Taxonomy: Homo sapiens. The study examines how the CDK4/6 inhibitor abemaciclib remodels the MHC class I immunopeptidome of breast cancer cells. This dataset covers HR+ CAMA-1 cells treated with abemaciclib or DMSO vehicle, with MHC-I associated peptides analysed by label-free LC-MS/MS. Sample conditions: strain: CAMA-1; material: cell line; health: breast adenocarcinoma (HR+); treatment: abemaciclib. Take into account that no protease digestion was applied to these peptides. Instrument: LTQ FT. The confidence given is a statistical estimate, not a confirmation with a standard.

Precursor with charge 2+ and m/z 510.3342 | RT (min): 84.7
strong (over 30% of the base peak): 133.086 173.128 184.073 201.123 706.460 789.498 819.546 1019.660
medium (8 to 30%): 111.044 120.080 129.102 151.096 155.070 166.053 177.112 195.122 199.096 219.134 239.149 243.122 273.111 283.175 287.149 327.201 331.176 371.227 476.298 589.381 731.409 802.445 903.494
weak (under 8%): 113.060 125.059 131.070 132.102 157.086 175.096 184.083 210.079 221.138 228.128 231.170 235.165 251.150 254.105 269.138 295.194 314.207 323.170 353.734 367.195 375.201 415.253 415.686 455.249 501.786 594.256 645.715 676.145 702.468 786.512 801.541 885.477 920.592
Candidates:
- SLLPKLHIV (fairly confident)
Modifications: none
Formula: C49H86N12O11
Calculated mass: 1018.6539 Da
Error: -0.1 ppm
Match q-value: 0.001
Matched peaks: {"y2 +IV": 231.170, "y6": 706.460, "y6 2+": 353.734, "y7 +L": 819.546, "b2 +SL": 201.123, "b3 +L": 314.207, "b7": 789.498, "a2": 173.128, "precursor": 1019.660, "int. PKLH": 476.298, "int. PKLHI": 589.381}